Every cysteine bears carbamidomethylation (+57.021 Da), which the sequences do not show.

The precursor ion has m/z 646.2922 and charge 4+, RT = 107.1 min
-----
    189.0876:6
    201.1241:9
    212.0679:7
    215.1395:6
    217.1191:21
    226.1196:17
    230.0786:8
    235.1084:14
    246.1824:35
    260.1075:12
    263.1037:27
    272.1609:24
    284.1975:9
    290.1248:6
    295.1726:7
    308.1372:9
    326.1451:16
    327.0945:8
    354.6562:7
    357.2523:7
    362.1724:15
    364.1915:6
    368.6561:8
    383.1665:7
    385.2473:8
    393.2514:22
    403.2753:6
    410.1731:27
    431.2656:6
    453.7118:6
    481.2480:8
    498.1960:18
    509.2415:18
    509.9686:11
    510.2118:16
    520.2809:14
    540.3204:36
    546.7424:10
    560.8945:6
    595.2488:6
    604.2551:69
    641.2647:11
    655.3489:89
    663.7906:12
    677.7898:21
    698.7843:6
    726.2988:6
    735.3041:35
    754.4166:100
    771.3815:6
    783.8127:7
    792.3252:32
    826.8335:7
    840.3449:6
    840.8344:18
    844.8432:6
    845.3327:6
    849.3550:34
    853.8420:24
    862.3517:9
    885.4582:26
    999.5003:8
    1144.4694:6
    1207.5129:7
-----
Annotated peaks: y2 +VK 246.1824 | y3 +F 393.2514 | y4 +F 540.3204 | y5 +D 655.3489 | y6 +V 754.4166 | y7 +M 885.4582 | y8 +N 999.5003 | b2 +ST 189.0876 | b3 +H 326.1451 | b4 +G 383.1665 | b5 +D 498.1960 | b7(2+) +TH 368.6561 | b9(2+) +LG 453.7118 | b11(2+) +GE 546.7424 | b12 +D 1207.5129 | b12(2+) 604.2551 | b13(2+) +F 677.7898 | b14(2+) +D 735.3041 | b15(2+) +N 792.3252 | b16(2+) +N 849.3550 | b3-H2O 308.1372 | b12-H2O(2+) 595.2488 | b14-H2O(2+) 726.2988 | b15-NH3(2+) 783.8127 | b16-H2O(2+) 840.3449 | b16-NH3(2+) 840.8344 | internal DN 230.0786 | internal DF-CO 235.1084 | internal DF 263.1037 | internal VDF 362.1724 | internal DFF 410.1731 | internal VDFF 509.2415
Suggested sequence: STHGDTHLGGEDFDNNMVDFFVK (confidence 99%)
PTMs: none
Calculated monoisotopic mass: 2581.1180 Da
Mass error: +8.4 ppm
Matched intensity: 70%
Protein match: Heat shock protein 70 (NEMVEDRAFT_v1g195315, A7T144)
Taxon: Nematostella vectensis
Measured neutral mass: 2581.140 Da

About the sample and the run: The sample was taken from Nematostella vectensis. Enzyme: trypsin. Note that the data were acquired on Q Exactive with HCD fragmentation.